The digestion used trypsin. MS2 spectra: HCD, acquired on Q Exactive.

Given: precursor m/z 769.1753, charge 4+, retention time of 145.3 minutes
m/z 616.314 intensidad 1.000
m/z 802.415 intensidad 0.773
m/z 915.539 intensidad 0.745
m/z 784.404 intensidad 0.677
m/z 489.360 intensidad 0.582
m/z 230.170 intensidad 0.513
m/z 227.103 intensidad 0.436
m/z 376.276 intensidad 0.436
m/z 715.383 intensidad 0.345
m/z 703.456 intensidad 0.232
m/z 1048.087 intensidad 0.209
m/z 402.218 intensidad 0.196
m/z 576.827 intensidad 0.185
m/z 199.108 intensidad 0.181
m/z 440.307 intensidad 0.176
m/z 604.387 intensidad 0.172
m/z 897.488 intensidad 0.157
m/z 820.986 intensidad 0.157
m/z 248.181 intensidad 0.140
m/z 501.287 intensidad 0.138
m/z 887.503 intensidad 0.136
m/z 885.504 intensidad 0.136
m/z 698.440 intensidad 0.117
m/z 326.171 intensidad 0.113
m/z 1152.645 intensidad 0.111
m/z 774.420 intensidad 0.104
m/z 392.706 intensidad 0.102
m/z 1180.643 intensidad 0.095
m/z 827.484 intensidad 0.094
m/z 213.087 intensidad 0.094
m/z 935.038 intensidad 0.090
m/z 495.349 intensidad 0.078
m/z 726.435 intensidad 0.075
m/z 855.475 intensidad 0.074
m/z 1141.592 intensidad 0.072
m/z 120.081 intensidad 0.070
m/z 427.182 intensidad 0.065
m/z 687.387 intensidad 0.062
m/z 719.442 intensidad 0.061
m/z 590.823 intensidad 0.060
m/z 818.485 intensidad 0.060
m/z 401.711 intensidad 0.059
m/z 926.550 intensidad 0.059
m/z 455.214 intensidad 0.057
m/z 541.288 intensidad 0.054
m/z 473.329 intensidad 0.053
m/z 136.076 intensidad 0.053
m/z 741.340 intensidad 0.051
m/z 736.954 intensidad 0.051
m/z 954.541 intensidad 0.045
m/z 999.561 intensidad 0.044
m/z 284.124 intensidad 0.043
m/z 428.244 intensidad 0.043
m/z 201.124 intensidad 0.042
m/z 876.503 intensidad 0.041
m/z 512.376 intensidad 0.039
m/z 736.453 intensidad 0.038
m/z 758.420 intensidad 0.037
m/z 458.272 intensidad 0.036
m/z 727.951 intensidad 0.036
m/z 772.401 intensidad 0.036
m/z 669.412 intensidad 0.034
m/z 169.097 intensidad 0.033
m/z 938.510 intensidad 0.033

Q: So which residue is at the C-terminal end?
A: Lysine, i.e. K.

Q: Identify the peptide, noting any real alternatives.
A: (tmt)-GDVDVSLPEVEGEM(ox)K(tmt)VPDVDIK(tmt) 90%

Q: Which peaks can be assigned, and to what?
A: 199.108 (int PE-CO), 201.124 (int SL), 213.087 (int PD), 227.103 (int PE), 230.170 (cleaved tag), 326.171 (int PEV), 376.276 (y1), 402.218 (b2), 427.182 (int PDVD), 455.214 (int PEVE), 458.272 (y6 2+), 489.360 (y2), 501.287 (b3), 604.387 (y3), 616.314 (b4), 669.412 (int K(tmt)VPD), 687.387 (a5), 703.456 (y4), 715.383 (b5), 774.420 (a6), 784.404 (b6-H2O), 802.415 (b6), 818.485 (y5), 897.488 (b7-H2O), 915.539 (y6), 1141.592 (b9)

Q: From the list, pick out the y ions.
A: y1, y2, y3, y4, y5 and y6.